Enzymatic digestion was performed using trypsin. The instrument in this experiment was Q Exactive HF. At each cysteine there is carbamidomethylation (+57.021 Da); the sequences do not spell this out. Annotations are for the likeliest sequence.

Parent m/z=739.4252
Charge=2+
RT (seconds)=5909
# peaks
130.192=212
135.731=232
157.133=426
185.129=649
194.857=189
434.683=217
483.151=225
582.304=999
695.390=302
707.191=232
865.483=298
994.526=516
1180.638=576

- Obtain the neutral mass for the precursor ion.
  Neutral mass = 2 × (m/z − 1.00728) = 1476.836 Da.

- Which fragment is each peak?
  582.304 y4
695.390 y5
1180.638 y9
185.129 b2
157.133 a2

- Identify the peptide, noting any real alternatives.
  1) ALISVEK[+42.0106]IPYFR 99%